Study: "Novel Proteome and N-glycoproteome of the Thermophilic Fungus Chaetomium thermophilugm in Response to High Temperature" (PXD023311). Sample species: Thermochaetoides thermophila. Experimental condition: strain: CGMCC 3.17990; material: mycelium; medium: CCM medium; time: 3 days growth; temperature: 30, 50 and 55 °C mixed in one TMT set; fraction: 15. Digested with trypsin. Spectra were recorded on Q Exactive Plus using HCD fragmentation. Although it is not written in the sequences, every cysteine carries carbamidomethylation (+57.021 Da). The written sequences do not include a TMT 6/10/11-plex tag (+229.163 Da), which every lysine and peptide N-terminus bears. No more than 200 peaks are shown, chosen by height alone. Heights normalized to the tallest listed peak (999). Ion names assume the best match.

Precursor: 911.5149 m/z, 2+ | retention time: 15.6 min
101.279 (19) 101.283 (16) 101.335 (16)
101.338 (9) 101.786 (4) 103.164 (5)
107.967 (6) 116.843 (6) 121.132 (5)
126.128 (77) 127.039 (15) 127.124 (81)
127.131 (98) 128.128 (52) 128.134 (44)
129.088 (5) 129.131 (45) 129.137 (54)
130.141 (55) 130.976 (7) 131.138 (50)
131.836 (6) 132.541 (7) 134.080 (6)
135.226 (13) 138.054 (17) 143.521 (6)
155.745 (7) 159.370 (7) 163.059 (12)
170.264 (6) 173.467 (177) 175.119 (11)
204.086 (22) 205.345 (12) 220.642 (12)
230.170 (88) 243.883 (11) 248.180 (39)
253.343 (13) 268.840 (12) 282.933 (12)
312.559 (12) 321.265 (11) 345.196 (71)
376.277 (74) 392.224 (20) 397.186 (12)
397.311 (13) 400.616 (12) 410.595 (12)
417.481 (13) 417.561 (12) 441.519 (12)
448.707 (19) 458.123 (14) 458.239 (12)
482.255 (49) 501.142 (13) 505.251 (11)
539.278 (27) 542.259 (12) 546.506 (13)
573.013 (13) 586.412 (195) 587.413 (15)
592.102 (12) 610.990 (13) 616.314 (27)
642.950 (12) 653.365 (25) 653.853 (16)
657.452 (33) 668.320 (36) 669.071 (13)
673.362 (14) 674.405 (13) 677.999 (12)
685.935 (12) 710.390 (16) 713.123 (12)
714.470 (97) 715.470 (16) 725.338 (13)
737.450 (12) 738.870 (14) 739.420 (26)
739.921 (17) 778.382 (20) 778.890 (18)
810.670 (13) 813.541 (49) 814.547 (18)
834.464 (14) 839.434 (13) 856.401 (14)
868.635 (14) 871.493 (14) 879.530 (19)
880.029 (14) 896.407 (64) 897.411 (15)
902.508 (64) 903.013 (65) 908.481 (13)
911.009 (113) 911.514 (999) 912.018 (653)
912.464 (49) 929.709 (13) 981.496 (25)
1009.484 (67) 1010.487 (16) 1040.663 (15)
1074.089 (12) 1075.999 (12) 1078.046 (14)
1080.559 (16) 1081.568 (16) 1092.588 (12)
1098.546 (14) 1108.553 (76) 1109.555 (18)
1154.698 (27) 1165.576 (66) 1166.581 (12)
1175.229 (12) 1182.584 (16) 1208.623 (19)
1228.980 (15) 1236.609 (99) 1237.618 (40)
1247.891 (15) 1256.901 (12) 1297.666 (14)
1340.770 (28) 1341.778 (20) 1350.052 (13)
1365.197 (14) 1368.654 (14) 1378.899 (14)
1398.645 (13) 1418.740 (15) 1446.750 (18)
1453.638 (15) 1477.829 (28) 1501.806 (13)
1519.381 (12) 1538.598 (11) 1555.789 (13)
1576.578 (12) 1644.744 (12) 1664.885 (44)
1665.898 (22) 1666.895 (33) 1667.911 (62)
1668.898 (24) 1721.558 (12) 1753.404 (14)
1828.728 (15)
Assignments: prec++ (911.514), prec++ iso1 (912.018), y3 (586.412), b11 (1236.609), reporter ion (127.131), y5 (714.470), tag ion (230.170), reporter ion (127.124), reporter ion (126.128), b9 (1108.553), y1 (376.277), b1 (345.196), b8 (1009.484), b10 (1165.576), prec-H2O++ iso1 (903.013), prec-H2O++ (902.508), b7 (896.407), reporter ion (130.141), reporter ion (129.137), reporter ion (128.128), reporter ion (131.138), b2 (482.255), y6 (813.541), reporter ion (129.131), reporter ion (128.134), b11 iso1 (1237.618), b4 (668.320), y4 (657.452), y12 (1340.770), y13 (1477.829), y10 (1154.698), b3 (539.278), y13++ (739.420), a8 (981.496), y12 iso1 (1341.778), b7++ (448.707), a11 (1208.623), b9 iso1 (1109.555), y6 iso1 (814.547), b13 (1446.750), y13++ iso1 (739.921), a9 (1080.559), a9 iso1 (1081.568), y5 iso1 (715.470), b8 iso1 (1010.487), y3 iso1 (587.413), b7 iso1 (897.411), y8 (1040.663), b5 (725.338), b10 iso1 (1166.581), b8++ (505.251)
Top hit: DHGEGGNIVGAPLK [0.99]
Bond coverage: 12 of 13
From protein: Orotate phosphoribosyltransferase (CTHT_0029650, G0S8F0)
Organism: Chaetomium thermophilum